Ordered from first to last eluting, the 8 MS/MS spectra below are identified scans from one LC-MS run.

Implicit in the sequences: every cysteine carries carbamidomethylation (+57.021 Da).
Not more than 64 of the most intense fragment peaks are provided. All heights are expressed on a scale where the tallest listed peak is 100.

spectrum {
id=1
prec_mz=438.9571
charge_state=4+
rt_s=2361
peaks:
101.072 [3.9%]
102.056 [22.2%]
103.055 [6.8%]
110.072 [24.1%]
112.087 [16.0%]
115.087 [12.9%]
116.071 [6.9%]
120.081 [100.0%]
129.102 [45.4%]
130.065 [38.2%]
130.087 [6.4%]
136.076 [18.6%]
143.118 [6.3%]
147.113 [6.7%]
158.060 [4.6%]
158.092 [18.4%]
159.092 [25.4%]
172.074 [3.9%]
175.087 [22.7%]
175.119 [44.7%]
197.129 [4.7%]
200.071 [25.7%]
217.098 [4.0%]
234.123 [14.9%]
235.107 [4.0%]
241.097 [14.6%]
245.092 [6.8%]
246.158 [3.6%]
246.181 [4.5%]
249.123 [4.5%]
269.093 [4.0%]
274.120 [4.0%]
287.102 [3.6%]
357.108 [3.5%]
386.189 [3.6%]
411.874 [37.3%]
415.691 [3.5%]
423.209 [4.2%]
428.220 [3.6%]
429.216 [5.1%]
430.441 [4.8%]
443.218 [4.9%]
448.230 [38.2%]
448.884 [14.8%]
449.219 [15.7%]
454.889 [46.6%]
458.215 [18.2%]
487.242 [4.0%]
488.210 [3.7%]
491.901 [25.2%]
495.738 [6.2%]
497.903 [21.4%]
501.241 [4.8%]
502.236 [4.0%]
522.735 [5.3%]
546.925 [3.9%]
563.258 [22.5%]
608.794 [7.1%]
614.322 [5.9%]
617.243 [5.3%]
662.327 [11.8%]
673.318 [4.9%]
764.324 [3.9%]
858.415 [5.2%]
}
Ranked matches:
- NFEESRDGRVDSWR 0.99
Ions assigned: imm E at 102.056, imm R-NH3 at 112.087, imm F at 120.081, y1-NH3 at 158.092, imm W at 159.092, y1 at 175.119, a2 at 234.123, b2-NH3 at 245.092, internal SW at 274.120, y10³⁺ at 411.874, y3 at 448.230, y11³⁺ at 454.889, internal ESRD at 488.210, y8²⁺ at 495.738, y12³⁺ at 497.903, y13³⁺ at 546.925, y4 at 563.258, y10-NH3²⁺ at 608.794, y5 at 662.327, y11-NH3²⁺ at 673.318, y7-NH3 at 858.415

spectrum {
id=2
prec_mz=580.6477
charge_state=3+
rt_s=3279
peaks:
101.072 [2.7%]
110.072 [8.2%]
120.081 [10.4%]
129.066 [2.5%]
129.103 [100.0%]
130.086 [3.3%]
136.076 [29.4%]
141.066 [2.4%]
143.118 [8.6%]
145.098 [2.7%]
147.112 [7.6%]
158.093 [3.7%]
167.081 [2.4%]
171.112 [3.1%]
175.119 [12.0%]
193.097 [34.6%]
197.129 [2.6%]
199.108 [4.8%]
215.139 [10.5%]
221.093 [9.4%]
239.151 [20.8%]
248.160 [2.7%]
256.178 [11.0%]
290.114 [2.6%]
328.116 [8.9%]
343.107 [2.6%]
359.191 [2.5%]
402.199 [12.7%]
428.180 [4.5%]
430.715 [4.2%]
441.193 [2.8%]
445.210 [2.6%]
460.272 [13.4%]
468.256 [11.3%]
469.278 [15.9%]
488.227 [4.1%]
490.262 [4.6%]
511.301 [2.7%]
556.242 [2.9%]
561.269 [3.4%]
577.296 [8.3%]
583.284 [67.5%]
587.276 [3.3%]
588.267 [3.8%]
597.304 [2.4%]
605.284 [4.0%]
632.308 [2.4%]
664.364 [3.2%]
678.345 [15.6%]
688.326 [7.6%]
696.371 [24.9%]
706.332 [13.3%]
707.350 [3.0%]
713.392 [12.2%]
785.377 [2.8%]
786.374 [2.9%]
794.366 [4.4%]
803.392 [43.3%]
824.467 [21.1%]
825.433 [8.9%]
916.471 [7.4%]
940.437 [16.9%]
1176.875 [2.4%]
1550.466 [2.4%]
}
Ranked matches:
- VRPDDLKLPTDNQTK 0.99
Ions assigned: imm Q at 101.072, y1-H2O at 129.103, y1-NH3 at 130.086, y1 at 147.112, internal PT-CO at 171.112, internal PT at 199.108, b2-NH3 at 239.151, y2 at 248.160, b2 at 256.178, internal PDD at 328.116, y3-NH3 at 359.191, y7²⁺ at 402.199, internal PTDN at 428.180, b8-H2O²⁺ at 460.272, b4 at 468.256, b8²⁺ at 469.278, y4 at 490.262, b5 at 583.284, y5-H2O at 587.276, y5-NH3 at 588.267, y5 at 605.284, b6-H2O at 678.345, y6-H2O at 688.326, b6 at 696.371, y6 at 706.332, y7-H2O at 785.377, y7-NH3 at 786.374, y7 at 803.392, b7 at 824.467, y8 at 916.471

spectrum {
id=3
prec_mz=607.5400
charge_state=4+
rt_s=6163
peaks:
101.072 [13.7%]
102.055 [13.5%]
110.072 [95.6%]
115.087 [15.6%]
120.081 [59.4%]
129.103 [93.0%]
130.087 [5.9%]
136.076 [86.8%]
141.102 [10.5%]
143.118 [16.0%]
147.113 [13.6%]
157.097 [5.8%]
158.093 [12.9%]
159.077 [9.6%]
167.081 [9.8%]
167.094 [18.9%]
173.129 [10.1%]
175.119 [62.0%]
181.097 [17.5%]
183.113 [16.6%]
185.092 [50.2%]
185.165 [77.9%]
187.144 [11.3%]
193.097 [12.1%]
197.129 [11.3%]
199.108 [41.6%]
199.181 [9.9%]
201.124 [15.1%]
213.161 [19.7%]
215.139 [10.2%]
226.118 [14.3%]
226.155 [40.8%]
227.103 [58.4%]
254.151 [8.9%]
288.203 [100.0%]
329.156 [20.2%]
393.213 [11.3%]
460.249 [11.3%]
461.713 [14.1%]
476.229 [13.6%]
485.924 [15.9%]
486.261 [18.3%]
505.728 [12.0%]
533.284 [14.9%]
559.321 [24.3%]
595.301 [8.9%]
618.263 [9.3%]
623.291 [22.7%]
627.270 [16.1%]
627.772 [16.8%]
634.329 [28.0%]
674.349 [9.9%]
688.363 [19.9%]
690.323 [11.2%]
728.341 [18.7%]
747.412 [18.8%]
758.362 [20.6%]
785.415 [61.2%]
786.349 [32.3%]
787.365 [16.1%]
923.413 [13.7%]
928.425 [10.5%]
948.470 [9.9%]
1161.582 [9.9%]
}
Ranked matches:
- RGDFFYHSEN(+0.98)PKYPEVGDLR 0.85
- RGDFFYHSENPKYPEVGDLR selected as M+1 0.15
Ions assigned, assuming the first: imm E at 102.055, imm H at 110.072, imm F at 120.081, internal VG-CO at 129.103, imm Y at 136.076, internal VG at 157.097, y1-NH3 at 158.093, y1 at 175.119, internal PE-CO at 199.108, internal PK at 226.155, internal PE at 227.103, y2 at 288.203, b3 at 329.156, y7²⁺ at 393.213, y4 at 460.249, b4 at 476.229, b8²⁺ at 505.728, y5 at 559.321, a5 at 595.301, b5 at 623.291, b10²⁺ at 627.772, y6 at 688.363, a6 at 758.362, y7 at 785.415, b6 at 786.349, b7 at 923.413, y8 at 948.470

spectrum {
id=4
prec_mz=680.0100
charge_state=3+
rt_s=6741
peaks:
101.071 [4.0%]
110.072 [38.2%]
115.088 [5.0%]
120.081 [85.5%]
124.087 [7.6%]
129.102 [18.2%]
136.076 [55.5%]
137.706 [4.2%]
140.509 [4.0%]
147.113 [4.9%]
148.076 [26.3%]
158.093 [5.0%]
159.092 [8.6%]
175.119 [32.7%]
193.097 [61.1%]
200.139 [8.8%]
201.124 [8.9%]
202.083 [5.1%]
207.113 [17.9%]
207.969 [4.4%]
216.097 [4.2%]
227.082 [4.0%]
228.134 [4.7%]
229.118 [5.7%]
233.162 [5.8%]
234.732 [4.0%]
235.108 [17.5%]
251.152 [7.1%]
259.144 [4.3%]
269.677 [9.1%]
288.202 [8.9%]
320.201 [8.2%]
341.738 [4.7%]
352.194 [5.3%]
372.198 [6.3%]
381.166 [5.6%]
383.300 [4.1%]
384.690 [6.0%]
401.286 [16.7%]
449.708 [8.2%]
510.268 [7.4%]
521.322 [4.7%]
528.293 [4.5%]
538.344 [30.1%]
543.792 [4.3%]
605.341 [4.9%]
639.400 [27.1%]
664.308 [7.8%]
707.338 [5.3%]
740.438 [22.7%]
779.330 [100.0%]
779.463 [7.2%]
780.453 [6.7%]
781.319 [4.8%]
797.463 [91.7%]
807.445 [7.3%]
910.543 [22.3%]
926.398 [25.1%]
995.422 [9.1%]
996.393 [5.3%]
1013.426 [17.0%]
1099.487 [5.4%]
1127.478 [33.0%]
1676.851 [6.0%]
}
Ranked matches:
- AGSRYEDFSNLGTTHLLR selected as M+1 0.90
Ions assigned: a2 at 101.071, imm H at 110.072, imm F at 120.081, imm Y at 136.076, y1-NH3 at 158.093, y1 at 175.119, internal NL-CO at 200.139, internal SN at 202.083, internal FS-CO at 207.113, b3 at 216.097, internal NL at 228.134, internal FS at 235.108, internal HL at 251.152, y4²⁺ at 269.677, y2 at 288.202, y5²⁺ at 320.201, internal THL at 352.194, b4 at 372.198, b7-H2O²⁺ at 381.166, y3 at 401.286, y4-NH3 at 521.322, y4 at 538.344, y5 at 639.400, b6 at 664.308, y6 at 740.438, b7 at 779.330, y7 at 797.463, y8 at 910.543, b8 at 926.398, b9-H2O at 995.422, b9-NH3 at 996.393, b9 at 1013.426, b10 at 1127.478

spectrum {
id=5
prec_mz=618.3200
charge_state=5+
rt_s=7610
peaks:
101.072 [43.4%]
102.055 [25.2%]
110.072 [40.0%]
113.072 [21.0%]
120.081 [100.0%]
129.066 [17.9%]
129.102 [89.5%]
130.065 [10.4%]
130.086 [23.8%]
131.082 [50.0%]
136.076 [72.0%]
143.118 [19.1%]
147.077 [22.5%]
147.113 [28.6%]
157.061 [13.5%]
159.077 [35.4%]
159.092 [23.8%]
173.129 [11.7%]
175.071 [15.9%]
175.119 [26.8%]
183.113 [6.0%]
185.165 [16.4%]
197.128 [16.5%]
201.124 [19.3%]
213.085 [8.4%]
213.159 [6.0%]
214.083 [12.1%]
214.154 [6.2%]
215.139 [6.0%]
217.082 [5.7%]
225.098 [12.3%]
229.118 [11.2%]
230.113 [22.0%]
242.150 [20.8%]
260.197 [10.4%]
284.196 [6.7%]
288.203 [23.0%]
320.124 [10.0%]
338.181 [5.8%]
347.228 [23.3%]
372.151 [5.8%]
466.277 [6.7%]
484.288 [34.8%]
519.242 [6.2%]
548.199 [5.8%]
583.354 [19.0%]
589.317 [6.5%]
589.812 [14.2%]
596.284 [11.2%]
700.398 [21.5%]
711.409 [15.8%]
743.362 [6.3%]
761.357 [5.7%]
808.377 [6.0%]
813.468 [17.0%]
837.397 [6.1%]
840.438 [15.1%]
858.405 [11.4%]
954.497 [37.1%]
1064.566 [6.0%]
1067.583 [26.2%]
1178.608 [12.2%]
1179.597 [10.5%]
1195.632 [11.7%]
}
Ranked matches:
- ASSSGSASKSDKDLETQVIQLNEQVHSLK selected as M+1 0.90
Ions assigned: imm Q at 101.072, imm E at 102.055, imm H at 110.072, y1-H2O at 129.102, y1-NH3 at 130.086, a2 at 131.082, y1 at 147.113, b2 at 159.077, y2 at 260.197, internal HSL at 338.181, y3 at 347.228, b5-H2O at 372.151, y4-H2O at 466.277, y4 at 484.288, y5 at 583.354, y15³⁺ at 589.317, y10-NH3²⁺ at 589.812, y6 at 711.409, y8 at 954.497, y9 at 1067.583, y10-NH3 at 1178.608, b23-H2O²⁺ at 1179.597, y10 at 1195.632

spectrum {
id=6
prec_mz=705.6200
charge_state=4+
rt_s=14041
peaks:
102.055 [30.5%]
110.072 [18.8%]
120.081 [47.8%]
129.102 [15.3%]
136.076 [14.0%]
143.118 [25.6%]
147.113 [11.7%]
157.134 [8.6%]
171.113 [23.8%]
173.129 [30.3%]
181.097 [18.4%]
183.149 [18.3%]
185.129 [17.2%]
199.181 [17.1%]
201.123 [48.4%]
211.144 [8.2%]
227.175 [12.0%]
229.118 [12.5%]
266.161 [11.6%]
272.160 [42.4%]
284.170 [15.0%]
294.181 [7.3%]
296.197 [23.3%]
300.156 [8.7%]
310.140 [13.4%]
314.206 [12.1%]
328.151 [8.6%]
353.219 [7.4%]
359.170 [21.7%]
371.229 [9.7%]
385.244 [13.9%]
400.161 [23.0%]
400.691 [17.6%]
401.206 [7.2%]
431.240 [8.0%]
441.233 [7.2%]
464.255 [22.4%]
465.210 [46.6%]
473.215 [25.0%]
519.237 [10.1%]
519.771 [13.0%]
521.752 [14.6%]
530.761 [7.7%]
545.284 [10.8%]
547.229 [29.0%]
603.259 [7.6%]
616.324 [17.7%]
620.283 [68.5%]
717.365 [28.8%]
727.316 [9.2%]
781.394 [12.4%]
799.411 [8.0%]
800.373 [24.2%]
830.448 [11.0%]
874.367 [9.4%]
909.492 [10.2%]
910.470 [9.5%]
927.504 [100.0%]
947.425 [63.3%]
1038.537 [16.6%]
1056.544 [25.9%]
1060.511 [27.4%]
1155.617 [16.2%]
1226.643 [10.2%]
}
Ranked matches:
- (+43.01)-M(+15.99)FQNFPTELLLSLAVEPLTANFHK 0.90
Ions assigned: imm E at 102.055, imm H at 110.072, imm F at 120.081, y1-H2O at 129.102, y1 at 147.113, y2-H2O at 266.161, internal SLA at 272.160, y2 at 284.170, internal LLS-H2O at 296.197, y5-NH3²⁺ at 300.156, internal PTE-H2O at 310.140, internal LLS at 314.206, internal PTE at 328.151, internal NFP at 359.170, internal SLAV at 371.229, internal LSLA at 385.244, y3 at 431.240, internal PTEL at 441.233, y8²⁺ at 464.255, y9-H2O²⁺ at 519.771, y4 at 545.284, y5 at 616.324, y6 at 717.365, y7 at 830.448, y8-H2O at 909.492, y8-NH3 at 910.470, y8 at 927.504, y9-H2O at 1038.537, y9 at 1056.544, y10 at 1155.617, y11 at 1226.643

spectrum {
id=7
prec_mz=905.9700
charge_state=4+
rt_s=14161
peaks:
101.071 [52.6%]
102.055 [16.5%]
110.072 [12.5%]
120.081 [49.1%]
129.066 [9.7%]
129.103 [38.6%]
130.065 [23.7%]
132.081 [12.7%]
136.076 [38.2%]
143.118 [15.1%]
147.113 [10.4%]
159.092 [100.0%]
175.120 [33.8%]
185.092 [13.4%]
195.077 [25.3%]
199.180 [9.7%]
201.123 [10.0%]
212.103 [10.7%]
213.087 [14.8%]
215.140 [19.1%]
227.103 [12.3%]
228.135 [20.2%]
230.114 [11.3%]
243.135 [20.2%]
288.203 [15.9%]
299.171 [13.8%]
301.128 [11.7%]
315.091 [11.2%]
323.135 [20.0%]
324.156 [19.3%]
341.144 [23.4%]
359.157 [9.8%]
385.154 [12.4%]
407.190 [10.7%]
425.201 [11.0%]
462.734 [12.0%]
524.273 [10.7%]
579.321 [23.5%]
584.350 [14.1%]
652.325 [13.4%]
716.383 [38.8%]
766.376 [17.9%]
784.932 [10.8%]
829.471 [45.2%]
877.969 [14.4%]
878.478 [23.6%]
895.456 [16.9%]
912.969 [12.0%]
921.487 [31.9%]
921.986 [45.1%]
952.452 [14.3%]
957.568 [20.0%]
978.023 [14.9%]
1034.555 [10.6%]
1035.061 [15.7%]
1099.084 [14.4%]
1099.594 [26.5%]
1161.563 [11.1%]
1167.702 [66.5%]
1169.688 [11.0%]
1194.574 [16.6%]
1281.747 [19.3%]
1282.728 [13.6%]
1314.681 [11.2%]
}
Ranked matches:
- ETQPPETVQNWIELLSGETWNPLKLHYQLR selected as M+1 0.85
- other 0.15
Ions assigned: imm Q at 101.071, a1 at 102.055, imm H at 110.072, imm Y at 136.076, imm W at 159.092, y1 at 175.120, internal TV at 201.123, internal NP at 212.103, b2-H2O at 213.087, internal IE-CO at 215.140, internal PE at 227.103, internal VQ at 228.135, internal TQ at 230.114, internal IE at 243.135, y2 at 288.203, internal NW at 301.128, internal PPE at 324.156, b3-H2O at 341.144, b3 at 359.157, internal PPET at 425.201, internal PPETV at 524.273, y4 at 579.321, y9²⁺ at 584.350, internal PPETVQ at 652.325, y5 at 716.383, y12²⁺ at 784.932, y6 at 829.471, y14²⁺ at 877.969, y14²⁺ M+1 at 878.478, y15-NH3²⁺ at 912.969, y15²⁺ at 921.487, y15²⁺ M+1 at 921.986, y7 at 957.568, y16²⁺ at 978.023, y17²⁺ at 1034.555, y17²⁺ M+1 at 1035.061, y18²⁺ at 1099.084, y18²⁺ M+1 at 1099.594, y9 at 1167.702, y10 at 1281.747

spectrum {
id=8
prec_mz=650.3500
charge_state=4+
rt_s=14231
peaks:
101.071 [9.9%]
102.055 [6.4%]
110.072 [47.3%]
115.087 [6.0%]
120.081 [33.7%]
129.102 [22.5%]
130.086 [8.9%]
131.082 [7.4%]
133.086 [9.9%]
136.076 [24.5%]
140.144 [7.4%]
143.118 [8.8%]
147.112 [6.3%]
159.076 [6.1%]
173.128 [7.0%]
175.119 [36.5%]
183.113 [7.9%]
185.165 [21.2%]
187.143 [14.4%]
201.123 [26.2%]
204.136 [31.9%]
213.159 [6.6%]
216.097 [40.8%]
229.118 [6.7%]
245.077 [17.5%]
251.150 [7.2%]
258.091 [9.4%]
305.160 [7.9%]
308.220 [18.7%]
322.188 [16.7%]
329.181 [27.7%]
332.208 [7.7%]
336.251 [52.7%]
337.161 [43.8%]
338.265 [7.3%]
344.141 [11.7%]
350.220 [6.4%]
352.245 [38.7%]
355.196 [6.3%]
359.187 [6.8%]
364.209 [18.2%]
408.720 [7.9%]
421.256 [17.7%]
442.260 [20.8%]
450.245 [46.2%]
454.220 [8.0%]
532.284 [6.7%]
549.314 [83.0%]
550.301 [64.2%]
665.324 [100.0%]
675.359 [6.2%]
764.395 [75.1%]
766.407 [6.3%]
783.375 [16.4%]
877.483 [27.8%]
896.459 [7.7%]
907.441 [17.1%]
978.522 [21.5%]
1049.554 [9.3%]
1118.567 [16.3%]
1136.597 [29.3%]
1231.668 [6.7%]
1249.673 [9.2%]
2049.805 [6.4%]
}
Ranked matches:
- AQHIVPCTISQLLSATLVDEVFR selected as M+1 0.90
Ions assigned: imm Q at 101.071, imm E at 102.055, imm H at 110.072, imm F at 120.081, internal SA-CO at 131.082, internal SA at 159.076, internal IS-CO at 173.128, y1 at 175.119, internal IS-H2O at 183.113, internal IV-CO at 185.165, internal IS at 201.123, internal IV at 213.159, internal SQ at 216.097, internal EV at 229.118, internal DE at 245.077, internal HI at 251.150, internal PC at 258.091, y2-NH3 at 305.160, y2 at 322.188, internal ISQ at 329.181, b3 at 337.161, internal HIV at 350.220, y3 at 421.256, b4 at 450.245, b8²⁺ at 454.220, b5-NH3 at 532.284, b5 at 549.314, y4 at 550.301, y5 at 665.324, y6 at 764.395, b14-NH3²⁺ at 766.407, y7 at 877.483, b8 at 907.441, y8 at 978.522, y9 at 1049.554, y10-H2O at 1118.567, y10 at 1136.597, y11-H2O at 1231.668, y11 at 1249.673

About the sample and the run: Sample from Homo sapiens. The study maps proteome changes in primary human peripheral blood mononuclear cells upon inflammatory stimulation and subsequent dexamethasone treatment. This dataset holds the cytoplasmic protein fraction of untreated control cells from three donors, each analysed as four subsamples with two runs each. Experimental condition: material: peripheral blood mononuclear cells; treatment: untreated control; extract: cytoplasmic proteins; method: LC-MS/MS, Q Exactive. Digest: trypsin. Tandem mass spectra were obtained by HCD.